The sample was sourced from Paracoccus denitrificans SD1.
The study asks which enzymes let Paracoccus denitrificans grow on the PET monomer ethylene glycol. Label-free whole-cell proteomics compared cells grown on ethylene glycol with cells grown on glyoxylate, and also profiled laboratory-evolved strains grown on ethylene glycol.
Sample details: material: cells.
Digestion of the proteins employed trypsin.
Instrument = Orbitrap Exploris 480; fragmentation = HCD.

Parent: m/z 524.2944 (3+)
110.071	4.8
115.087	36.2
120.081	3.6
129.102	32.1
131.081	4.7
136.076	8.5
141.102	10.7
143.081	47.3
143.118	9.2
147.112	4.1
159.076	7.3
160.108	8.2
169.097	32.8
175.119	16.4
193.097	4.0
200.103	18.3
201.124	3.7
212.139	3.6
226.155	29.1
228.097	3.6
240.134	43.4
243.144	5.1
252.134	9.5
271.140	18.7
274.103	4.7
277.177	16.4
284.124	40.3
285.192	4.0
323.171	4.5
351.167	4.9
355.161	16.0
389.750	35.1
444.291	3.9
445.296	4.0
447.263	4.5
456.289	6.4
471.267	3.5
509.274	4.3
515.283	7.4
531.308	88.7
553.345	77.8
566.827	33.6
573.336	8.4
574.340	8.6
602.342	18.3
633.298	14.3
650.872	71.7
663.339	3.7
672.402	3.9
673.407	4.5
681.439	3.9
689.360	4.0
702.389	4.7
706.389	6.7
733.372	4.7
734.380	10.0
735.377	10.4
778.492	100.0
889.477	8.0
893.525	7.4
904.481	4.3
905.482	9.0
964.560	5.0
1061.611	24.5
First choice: AAQPAAPADPKPPALR [0.99]
Formula: C70H115N21O20
Monoisotopic mass: 1569.8627 Da
Precursor error: -0.9 ppm
Protein: Capsule polysaccharide export protein-like protein (Pden_2126, A1B3X4)
Protein's organism: Paracoccus denitrificans
Precursor neutral mass: 1569.861 Da
Residues whose order the peaks leave open: P13-L15
Assignments: 778.492: y7 | 531.308: y10^2 | 553.345: y5 | 650.872: y13^2 | 143.081: b2 | 240.134: internal PAA | 284.124: internal PAD | 115.087: a2 | 389.750: y7^2 | 566.827: y11^2 | 169.097: internal PA | 226.155: internal PK | 1061.611: y10 | 271.140: b3 | 200.103: internal AQ | 602.342: y12^2 | 277.177: y5^2 | 175.119: y1 | 355.161: internal APAD | 141.102: internal PA-CO | 893.525: y8 | 706.389: y14-NH3^2 | 456.289: y4 | 243.144: a3 | 964.560: y9 | 351.167: b4-NH3 | 447.263: y8^2 | 509.274: internal PADPK | 681.439: y6
Another precursor seems to contribute: TGDTVEGVIR, charge 2, m/z 523.78; its peaks: 159.076: b2 | 274.103: b3 | 444.291: y4 | 573.336: y5 | 672.402: y6